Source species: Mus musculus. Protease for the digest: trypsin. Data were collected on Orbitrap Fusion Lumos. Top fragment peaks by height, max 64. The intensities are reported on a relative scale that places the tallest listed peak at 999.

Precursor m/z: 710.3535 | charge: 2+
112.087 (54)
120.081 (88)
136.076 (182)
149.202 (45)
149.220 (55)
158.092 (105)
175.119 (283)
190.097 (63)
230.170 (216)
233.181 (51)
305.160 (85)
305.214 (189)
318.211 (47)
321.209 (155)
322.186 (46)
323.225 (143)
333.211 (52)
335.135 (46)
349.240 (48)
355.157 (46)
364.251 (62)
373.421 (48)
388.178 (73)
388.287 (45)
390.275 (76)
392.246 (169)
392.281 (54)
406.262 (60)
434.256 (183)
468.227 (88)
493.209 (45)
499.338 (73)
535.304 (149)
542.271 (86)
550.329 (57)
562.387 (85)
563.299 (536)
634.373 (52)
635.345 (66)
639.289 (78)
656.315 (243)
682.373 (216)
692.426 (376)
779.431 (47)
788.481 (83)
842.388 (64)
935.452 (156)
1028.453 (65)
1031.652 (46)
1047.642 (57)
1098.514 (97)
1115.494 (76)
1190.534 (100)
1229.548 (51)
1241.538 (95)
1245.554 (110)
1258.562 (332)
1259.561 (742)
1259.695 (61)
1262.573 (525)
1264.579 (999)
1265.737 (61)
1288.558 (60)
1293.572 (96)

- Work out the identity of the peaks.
  112.09 is Imm-R-NH3 | 120.08 is Imm-F | 136.08 is Imm-Y | 158.09 is y1-NH3 | 175.12 is y1 | 305.16 is y2-NH3 | 305.21 is tag ion | 322.19 is y2 | 335.14 is internal-NGY | 364.25 is a1 | 392.25 is b1 | 468.23 is y3-NH3 | 542.27 is y4 | 550.33 is a2 | 635.35 is b3 | 639.29 is y5-NH3 | 656.32 is y5 | 935.45 is b6 | 1028.45 is y8 | 1098.51 is b7

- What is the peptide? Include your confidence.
  - (tmtpro)-SWGENGYFR, probability 0.99